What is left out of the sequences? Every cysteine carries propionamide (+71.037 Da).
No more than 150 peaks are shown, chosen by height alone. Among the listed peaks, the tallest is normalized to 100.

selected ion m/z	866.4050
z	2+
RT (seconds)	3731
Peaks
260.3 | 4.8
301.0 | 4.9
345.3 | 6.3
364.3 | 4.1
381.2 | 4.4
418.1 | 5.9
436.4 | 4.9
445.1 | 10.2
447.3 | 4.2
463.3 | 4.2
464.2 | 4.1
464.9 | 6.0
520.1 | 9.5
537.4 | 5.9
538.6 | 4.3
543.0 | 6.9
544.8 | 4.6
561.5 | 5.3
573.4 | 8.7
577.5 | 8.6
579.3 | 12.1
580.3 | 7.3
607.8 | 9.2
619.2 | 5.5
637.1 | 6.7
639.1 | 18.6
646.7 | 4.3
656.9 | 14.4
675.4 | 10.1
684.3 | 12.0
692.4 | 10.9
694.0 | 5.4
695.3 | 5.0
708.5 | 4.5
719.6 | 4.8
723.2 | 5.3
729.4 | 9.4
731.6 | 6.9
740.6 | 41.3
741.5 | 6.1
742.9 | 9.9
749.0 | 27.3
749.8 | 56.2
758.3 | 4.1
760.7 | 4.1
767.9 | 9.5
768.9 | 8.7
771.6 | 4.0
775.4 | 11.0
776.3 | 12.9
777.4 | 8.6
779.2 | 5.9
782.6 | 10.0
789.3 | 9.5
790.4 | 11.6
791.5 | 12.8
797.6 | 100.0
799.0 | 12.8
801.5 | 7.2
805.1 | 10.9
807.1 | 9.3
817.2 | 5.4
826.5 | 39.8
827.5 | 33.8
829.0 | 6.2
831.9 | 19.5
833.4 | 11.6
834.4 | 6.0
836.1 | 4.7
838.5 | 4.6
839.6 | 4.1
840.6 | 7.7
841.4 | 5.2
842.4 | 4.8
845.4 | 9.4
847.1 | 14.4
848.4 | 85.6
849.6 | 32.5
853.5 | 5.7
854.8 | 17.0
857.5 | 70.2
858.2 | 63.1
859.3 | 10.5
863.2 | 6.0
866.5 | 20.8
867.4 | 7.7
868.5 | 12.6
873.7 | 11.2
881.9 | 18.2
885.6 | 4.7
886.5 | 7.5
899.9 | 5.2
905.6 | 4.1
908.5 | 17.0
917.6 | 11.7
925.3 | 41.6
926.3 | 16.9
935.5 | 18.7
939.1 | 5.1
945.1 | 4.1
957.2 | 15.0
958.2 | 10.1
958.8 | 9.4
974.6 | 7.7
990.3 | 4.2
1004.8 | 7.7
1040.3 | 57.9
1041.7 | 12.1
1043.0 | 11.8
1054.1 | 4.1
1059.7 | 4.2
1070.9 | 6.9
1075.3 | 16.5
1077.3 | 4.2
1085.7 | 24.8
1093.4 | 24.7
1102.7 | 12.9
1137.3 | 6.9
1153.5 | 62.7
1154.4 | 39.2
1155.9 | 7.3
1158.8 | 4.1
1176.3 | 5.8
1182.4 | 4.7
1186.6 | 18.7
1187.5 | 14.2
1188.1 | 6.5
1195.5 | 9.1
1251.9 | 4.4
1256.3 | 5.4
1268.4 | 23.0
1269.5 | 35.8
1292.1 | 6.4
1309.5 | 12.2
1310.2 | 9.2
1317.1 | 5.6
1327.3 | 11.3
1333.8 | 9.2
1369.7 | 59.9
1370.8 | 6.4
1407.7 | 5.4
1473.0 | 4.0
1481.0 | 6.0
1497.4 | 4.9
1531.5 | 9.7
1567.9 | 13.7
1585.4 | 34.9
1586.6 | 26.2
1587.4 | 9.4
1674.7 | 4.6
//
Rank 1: YAQTDLDQGTTDYLK
Confidence in the match: 0.99
PTMs: none
Calculated monoisotopic mass: 1730.7999 Da
Mass error: -2.6 ppm
Protein match: Acetolactate synthase (ilvB, A0A4P9C821)
Residues: 481-495
Stretches of unproven order: Y1-A2, G9-T10, T11-D12
Peak annotations: y_2 at 260.3, y_4-H2O at 520.1, y_10²⁺ at 577.5, b_5 at 579.3, y_5 at 639.1, b_6-NH3 at 675.4, b_6 at 692.4, y_6 or y_13-H2O²⁺ at 740.6, y_13²⁺ at 749.8, b_7-H2O at 789.3, b_7-NH3 at 790.4, y_7 at 797.6, p-H2O²⁺ at 857.5, p-NH3²⁺ at 858.2, y_8 at 925.3, y_8 M+1 at 926.3, b_8 at 935.5, y_9 at 1040.3, b_10-H2O at 1075.3, b_10 at 1093.4, y_10 at 1153.5, y_10 M+1 at 1154.4, b_11-H2O at 1176.3, y_11 at 1268.4, b_12 at 1309.5, y_12 at 1369.7, y_12 M+1 at 1370.8, b_14 at 1585.4

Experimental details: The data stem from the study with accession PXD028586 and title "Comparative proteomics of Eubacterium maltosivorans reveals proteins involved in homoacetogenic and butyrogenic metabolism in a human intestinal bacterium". The biological source of the sample is Eubacterium maltosivorans. Sample details: material: cells; time: late exponential phase. Digest: trypsin. Precursors were fragmented using CID; instrument: LTQ Orbitrap. Expect fragment mass errors of up to 0.5 m/z.